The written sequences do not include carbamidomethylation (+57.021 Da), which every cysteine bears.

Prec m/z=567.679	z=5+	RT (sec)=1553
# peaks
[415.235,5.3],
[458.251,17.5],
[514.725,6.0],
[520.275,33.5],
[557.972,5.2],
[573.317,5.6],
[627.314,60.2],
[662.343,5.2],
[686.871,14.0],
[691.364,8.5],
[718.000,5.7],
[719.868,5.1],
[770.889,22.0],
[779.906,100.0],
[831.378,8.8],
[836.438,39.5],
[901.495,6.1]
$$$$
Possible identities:
1. KIERPAPHSQLDADLAGGM(ox)GM(ox)PDNGPK, about even
Neutral mass: 2833.359 Da
Identified fragments:
- y4, 415.235
- b12^3, 458.251
- b14^3, 520.275
- b15^3, 557.972
- y6, 627.314
- b12^2, 686.871
- b14-H2O^2, 770.889
- b14^2, 779.906
- y8, 831.378
- b15^2, 836.438

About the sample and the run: Taxon: Arabidopsis thaliana. Conditions of this sample: strain: Col-0; time: 2.5 weeks growth; medium: soil, 16 hour photoperiod. Proteins were cut into peptides with trypsin. Note that the instrument was Q Exactive.